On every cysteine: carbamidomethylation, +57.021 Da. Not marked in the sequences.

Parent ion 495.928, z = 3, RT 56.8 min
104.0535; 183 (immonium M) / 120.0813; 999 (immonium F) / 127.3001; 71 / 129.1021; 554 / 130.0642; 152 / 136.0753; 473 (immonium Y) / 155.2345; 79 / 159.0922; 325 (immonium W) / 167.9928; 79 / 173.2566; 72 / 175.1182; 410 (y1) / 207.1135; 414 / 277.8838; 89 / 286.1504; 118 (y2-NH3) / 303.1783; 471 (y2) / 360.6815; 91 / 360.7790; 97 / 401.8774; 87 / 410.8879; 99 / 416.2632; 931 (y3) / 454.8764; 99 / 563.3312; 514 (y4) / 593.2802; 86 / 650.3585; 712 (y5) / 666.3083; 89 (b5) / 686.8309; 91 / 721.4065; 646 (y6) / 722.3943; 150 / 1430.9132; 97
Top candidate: MKYWGVASFLQR (98%)
PTMs: none; Formula: C70H104N18O16S; Explained intensity: 71%; Bonds covered: 7 of 11; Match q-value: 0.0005; Protein: Retinol-binding protein 4 (Rbp4, P04916); Measured neutral mass: 1484.762 Da

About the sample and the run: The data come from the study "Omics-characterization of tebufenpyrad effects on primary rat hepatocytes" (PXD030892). The sample is from Rattus norvegicus. Sample details: treatment: vehicle (DMSO); dose: 0 µM (1% DMSO); time: 24 h. For digestion, trypsin was used. Spectra were acquired on Q Exactive.